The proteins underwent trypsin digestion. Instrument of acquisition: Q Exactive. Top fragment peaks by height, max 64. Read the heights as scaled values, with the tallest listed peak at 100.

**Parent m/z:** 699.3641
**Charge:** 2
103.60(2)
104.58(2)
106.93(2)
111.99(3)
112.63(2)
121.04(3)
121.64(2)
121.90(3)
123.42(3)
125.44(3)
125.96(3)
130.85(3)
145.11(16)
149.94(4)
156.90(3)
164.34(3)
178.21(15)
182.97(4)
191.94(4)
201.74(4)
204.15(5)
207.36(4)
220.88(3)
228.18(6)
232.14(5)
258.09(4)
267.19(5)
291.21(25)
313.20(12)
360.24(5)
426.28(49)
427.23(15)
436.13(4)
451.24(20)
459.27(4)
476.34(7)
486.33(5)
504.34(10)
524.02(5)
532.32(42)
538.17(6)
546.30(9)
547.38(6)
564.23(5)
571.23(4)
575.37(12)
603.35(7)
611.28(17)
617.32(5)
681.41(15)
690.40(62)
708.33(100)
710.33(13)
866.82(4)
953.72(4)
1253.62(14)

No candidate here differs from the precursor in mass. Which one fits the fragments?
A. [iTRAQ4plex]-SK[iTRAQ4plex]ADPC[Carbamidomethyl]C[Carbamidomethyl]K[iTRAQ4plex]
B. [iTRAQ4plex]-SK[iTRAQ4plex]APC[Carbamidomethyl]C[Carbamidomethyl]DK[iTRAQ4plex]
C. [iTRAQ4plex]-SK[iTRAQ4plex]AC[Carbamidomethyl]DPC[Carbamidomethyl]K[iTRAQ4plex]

It's A: [iTRAQ4plex]-SK[iTRAQ4plex]ADPC[Carbamidomethyl]C[Carbamidomethyl]K[iTRAQ4plex].

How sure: very strong, 99%
Explained peaks: intact tag at 145.11; a1 at 204.15; b1 at 232.14; internal-PC[Carbamidomethyl] at 258.09; y1 at 291.21; y2 at 451.24; internal-K[iTRAQ4plex]AD at 459.27; a2 at 476.34; b2-18 at 486.33; b2 at 504.34; a3 at 547.38; b3 at 575.37; y3 at 611.28; b4 at 690.40; y4 at 708.33